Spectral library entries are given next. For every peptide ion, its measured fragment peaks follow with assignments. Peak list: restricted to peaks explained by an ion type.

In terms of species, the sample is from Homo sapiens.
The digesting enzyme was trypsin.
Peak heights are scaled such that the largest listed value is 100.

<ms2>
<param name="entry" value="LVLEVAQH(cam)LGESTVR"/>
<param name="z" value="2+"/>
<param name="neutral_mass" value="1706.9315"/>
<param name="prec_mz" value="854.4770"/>
<peak_mz>1382.707 1246.682 1154.597 1083.552 955.497 797.935 761.413 753.441 748.387 648.336 627.337 625.392 577.792 554.354 533.280 478.249 462.274 455.284</peak_mz>
<y>13 13 63 40 60 16 56 11 23 100 30 22 11 22 16 11 31 23</y>
<label>"y12" "b11" "y10" "y9" "y8" "y14^2" "y7" "b7" "y13^2" "y6" "y11^2" "b6" "y10^2" "b5" "y9-H2O^2" "y8^2" "y4" "b4"</label>
</ms2>
Estimated probability: 90%